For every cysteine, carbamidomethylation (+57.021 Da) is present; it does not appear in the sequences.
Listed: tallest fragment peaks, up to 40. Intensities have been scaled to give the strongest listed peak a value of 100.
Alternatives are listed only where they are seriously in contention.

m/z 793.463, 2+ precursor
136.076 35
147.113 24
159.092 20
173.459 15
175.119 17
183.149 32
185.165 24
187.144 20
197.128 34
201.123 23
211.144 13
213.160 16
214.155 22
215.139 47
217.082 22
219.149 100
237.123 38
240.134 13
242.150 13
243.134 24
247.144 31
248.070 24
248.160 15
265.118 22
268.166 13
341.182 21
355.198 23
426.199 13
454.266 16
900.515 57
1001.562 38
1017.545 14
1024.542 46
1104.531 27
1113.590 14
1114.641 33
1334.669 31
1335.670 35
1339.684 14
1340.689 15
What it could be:
* ITASVITPASVAQSIK	0.90
Molecular formula: C70H124N18O23; Monoisotopic mass: 1584.9087 Da; Share of listed intensity explained: 29%; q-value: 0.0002; Precursor neutral mass: 1584.911 Da
Fragment assignments:
m/z 147.11: y1
m/z 187.14: a2
m/z 197.13: b2-H2O
m/z 215.14: b2
m/z 268.17: b3-H2O
m/z 355.20: b4-H2O
m/z 454.27: b5-H2O
m/z 900.52: y9
m/z 1001.56: y10
m/z 1114.64: y11

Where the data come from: For digestion, trypsin was used. Fragment spectra were generated by HCD and measured on Orbitrap Fusion.